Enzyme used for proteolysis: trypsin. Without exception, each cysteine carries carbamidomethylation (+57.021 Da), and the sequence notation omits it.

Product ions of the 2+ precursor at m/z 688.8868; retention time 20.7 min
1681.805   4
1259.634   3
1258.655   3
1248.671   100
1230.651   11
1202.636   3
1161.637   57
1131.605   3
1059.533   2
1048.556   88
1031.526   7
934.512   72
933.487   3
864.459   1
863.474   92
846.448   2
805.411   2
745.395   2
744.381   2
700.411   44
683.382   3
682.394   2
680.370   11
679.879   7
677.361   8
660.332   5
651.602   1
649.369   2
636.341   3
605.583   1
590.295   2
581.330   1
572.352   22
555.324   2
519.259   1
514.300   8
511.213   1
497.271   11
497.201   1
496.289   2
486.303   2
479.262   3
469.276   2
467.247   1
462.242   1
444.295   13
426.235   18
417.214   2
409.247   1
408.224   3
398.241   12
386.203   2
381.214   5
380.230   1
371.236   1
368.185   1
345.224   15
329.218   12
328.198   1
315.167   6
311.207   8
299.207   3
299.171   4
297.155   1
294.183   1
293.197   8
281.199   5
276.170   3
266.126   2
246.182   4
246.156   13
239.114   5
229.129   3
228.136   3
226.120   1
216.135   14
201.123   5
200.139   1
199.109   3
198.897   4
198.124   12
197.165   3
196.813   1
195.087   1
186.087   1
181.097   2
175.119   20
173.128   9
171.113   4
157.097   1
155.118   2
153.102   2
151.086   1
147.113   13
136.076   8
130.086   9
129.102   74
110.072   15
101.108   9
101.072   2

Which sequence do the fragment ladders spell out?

The neutral mass is 1375.759 Da for the 2+ precursor at m/z 688.8868.

Starting from water plus a proton (19.018), the y series reads from the C-terminus:
y1 175.119: +156.101 = R
y2 246.156: +71.037 = A
y3 345.224: +99.068 = V
y4 444.295: +99.071 = V
y5 572.352: +128.057 = Q
y6 700.411: +128.059 = Q
y7 863.474: +163.063 = Y
y8 934.512: +71.038 = A
y9 1048.556: +114.044 = N
y10 1161.637: +113.081 = L/I
y11 1248.671: +87.034 = S
From: last y ion; to: whole peptide (MH+); difference: 128.10 = K

Starting from a proton (1.007), the b series reads from the N-terminus:
b2 216.135: +215.128 = a gap, perhaps K + S
b3 329.218: +113.083 = L/I
b5 514.300: +185.082 = a gap, perhaps A + N, or G + Q
b6 677.361: +163.061 = Y
b8 933.487: +256.126 = maybe Q + Q
b10 1131.605: +198.118 = a gap, perhaps P + T, or V + V
(MH+ - H2O) less the final b ion: 227.15 = a gap, perhaps A + R, or K + V

We match the spectrum to KSLNAYQQVVAR, calculated mass 1375.757 Da. The ladders do not distinguish L from I.

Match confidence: confident
Labelled peaks:
ion	m/z
imm(Q)	101.072
a1	101.108
imm(Y)	136.076
VA internal	171.113
SL-CO internal	173.128
y1	175.119
NA internal	186.087
b2-H2O	198.124
b2-NH3	199.109
LN-CO internal	200.139
SL internal	201.123
b2	216.135
LN internal	228.136
y2-NH3	229.129
y2	246.156
SLN-H2O internal	297.155
LNA internal	299.171
b3-H2O	311.207
SLN internal	315.167
y3-NH3	328.198
b3	329.218
y3	345.224
SLNA internal	386.203
QVVA internal	398.241
b4-NH3	426.235
y4	444.295
b8++	467.247
a5	486.303
b5-H2O	496.289
b5-NH3	497.271
b5	514.300
YQQV internal	519.259
y5-NH3	555.324
y5	572.352
y10++	581.330
a6	649.369
b6-NH3	660.332
b6	677.361
parent-H2O++	679.879
parent-NH3++	680.370
y6-NH3	683.382
y6	700.411
y7-NH3	846.448
y7	863.474
b8	933.487
y8	934.512
y9-NH3	1031.526
y9	1048.556
b10	1131.605
y10	1161.637
y11-H2O	1230.651
y11	1248.671